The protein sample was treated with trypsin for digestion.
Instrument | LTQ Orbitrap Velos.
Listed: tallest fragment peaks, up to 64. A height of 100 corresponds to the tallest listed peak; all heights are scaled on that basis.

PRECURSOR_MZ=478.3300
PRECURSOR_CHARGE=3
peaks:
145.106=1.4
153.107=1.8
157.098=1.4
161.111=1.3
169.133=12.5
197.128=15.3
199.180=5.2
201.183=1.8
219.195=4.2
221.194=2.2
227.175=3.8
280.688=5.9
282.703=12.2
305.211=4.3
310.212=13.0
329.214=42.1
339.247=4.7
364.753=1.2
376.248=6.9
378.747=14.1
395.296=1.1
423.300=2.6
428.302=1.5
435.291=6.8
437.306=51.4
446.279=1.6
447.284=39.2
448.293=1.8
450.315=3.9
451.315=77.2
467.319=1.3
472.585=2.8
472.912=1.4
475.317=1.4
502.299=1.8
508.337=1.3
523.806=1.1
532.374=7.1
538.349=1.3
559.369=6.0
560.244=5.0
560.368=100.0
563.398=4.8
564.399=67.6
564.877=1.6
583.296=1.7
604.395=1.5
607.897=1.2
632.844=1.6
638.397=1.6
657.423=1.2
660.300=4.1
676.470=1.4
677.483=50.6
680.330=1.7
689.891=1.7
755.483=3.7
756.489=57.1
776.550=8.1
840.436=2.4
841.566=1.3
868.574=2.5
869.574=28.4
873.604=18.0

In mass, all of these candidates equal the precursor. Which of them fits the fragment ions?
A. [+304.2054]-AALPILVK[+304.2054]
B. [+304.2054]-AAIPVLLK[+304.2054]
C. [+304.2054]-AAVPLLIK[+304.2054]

[+304.2054]-AAIPVLLK[+304.2054], candidate B. The counts of b and y ions that match are 8 for A, 14 for B and 9 for C.

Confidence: 99%
Explained peaks:
  451.315 y1
  564.399 y2
  282.703 y2 2+
  677.483 y3
  339.247 y3 2+
  776.550 y4
  873.604 y5
  437.306 y5 2+
  376.248 b1
  447.284 b2
  560.368 b3
  657.423 b4
  756.489 b5
  869.574 b6
  532.374 a3
  169.133 internal PV-CO
  197.128 internal PV
  199.180 internal LL-CO
  227.175 internal LL
  310.212 internal IPV
  305.211 intact tag